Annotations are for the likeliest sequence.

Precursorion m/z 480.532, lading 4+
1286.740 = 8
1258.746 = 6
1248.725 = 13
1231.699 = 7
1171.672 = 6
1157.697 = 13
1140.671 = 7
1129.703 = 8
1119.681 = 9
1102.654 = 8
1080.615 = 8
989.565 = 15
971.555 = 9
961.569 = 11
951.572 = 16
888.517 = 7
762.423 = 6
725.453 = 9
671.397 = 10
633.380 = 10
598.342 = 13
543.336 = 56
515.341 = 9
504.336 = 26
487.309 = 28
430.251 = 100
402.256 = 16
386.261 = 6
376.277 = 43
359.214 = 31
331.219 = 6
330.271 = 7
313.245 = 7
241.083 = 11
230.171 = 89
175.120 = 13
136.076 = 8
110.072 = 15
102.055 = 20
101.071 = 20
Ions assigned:
mz,ion
430.251,b2
230.171,cleaved tag
543.336,b3
376.277,y1
359.214,b1
487.309,y2-NH3
504.336,y2
102.055,immonium E
101.071,immonium Q
402.256,a2
1157.697,b6
1248.725,y6
671.397,b4
633.380,y3
1119.681,y5
515.341,a3
1102.654,y5-NH3
1286.740,b7
1129.703,a6
1231.699,y6-NH3
1140.671,b6-NH3
331.219,a1
1258.746,a7
762.423,y4
Possible peptides:
1. [TMT6plex]-EALQEK[TMT6plex]EEQK[TMT6plex] [near certain, 99%]
Modifications: a TMT 6/10/11-plex tag on the N-terminus, a TMT 6/10/11-plex tag on K6 and a TMT 6/10/11-plex tag on K10 | Chemical formula: C75[13C]12H146N17[15N]3O27 | Explained intensity: 77% | Bonds covered: 9 of 9 | Protein's organism: Homo sapiens | Precursor neutral mass: 1918.099 Da

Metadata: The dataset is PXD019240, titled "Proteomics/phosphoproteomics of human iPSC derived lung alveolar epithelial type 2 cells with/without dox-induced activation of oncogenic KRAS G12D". Organism(s): Homo sapiens. Tryptic digestion, TMT 10-plex labelling of eight samples, pooling, basic reversed-phase HPLC into 12 fractions; each fraction analysed directly for proteome and after phosphopeptide enrichment; HCD on Q Exactive HF-X; MaxQuant/Andromeda peak lists. The protein sample was treated with trypsin for digestion. Spectrometer: Q Exactive HF-X. Multiply charged fragments may be listed at their singly charged m/z, since the data were charge-deconvoluted.